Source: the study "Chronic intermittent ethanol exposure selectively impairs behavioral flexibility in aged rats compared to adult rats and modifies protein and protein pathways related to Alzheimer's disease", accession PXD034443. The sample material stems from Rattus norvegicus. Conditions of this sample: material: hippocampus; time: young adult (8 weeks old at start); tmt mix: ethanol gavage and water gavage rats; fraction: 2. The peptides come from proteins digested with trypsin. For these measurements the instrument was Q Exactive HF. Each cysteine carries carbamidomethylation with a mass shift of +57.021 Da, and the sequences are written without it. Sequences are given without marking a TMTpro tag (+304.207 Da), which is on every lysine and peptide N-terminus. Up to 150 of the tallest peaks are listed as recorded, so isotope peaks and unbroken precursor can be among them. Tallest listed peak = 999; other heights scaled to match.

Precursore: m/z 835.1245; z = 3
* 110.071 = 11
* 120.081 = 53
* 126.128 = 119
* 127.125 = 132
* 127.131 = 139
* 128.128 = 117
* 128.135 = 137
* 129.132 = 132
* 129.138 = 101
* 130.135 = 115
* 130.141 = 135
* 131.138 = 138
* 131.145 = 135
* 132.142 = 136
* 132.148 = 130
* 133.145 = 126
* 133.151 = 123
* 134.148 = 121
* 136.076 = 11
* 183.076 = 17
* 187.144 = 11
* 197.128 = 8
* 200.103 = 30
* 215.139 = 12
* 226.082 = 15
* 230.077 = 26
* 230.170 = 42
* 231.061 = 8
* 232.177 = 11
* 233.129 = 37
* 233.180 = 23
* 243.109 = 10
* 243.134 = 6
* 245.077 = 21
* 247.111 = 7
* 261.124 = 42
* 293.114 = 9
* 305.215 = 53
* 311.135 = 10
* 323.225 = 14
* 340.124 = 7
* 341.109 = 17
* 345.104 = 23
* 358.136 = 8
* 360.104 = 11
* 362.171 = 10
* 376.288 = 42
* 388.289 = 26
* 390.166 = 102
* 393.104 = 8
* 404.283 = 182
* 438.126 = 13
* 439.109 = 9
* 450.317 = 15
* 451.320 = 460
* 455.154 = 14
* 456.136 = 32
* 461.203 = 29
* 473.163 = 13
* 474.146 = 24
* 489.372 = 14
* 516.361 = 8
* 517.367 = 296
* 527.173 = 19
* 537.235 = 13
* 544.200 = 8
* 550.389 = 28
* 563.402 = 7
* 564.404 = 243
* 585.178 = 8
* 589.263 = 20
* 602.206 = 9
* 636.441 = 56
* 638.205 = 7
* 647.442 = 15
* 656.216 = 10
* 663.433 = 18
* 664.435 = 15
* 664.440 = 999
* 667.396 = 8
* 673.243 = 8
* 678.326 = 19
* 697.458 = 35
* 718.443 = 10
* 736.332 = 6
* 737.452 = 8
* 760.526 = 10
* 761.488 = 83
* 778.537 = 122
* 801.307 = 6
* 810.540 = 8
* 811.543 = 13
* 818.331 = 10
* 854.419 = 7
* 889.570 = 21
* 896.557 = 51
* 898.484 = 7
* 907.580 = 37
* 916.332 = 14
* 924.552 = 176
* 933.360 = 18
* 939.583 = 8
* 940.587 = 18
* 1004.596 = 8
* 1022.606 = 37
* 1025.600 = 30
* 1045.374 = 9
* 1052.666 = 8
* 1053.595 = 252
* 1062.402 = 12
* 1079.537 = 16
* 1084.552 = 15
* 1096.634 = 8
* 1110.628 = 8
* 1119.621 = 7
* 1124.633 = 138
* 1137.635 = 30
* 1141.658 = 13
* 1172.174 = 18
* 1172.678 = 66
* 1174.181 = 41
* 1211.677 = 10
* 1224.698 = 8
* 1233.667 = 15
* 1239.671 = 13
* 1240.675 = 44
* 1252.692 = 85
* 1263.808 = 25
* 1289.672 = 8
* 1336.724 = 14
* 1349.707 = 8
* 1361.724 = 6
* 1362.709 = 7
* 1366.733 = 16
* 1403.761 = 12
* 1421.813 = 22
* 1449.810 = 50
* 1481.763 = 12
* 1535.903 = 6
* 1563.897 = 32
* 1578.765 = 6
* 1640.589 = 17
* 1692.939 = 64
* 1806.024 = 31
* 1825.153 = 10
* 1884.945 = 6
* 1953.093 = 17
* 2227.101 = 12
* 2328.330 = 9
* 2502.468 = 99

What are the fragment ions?
451.320  y1
564.404  y2
778.537  y4
907.580  y5
1022.606  y6
1137.635  y7
404.283  b1
517.367  b2
664.440  b3
761.488  b4
924.552  b5
1053.595  b6
1124.633  b7
1252.692  b8
1366.733  b9
1481.763  b10
647.442  y3-H2O
760.526  y4-H2O
889.570  y5-H2O
1004.596  y6-H2O
1119.621  y7-H2O
1233.667  y8-H2O
1361.724  y9-H2O
1362.709  y9-NH3
1349.707  b9-NH3
1578.765  b11-H2O
376.288  a1
489.372  a2
636.441  a3
896.557  a5
1025.600  a6
1096.634  a7
1224.698  a8
187.144  internal LT-CO
197.128  internal LT-H2O
200.103  internal AQ
215.139  internal LT
230.077  internal ND
231.061  internal DD
233.129  internal PY-CO
243.109  internal QN
243.134  internal EL
245.077  internal DE
261.124  internal PY
293.114  internal YE
345.104  internal NDD
358.136  internal QND
360.104  internal DDE
390.166  internal PYE
461.203  internal PYEA
473.163  internal QNDD
474.146  internal NDDE
537.235  internal FPYE
589.263  internal PYEAQ
120.081  immonium F
136.076  immonium Y
305.215  intact tag
126.128  tag reporter
127.125  tag reporter
127.131  tag reporter
128.128  tag reporter
128.135  tag reporter
129.132  tag reporter
129.138  tag reporter
130.135  tag reporter
130.141  tag reporter
131.138  tag reporter
131.145  tag reporter
132.142  tag reporter
132.148  tag reporter
133.145  tag reporter
133.151  tag reporter
134.148  tag reporter

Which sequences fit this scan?
VIFPYEAQNDDELTIK
P(correct): 99%
Also possible: none close
Probably co-isolated: EEDKEPLIELFVK (3+, m/z 834.49): y2 550.389, b3 678.326, y3 697.458, y4 810.540, y5 939.583, y6 1052.666, b4 1110.628, b5 1239.671, b6 1336.724, b7 1449.810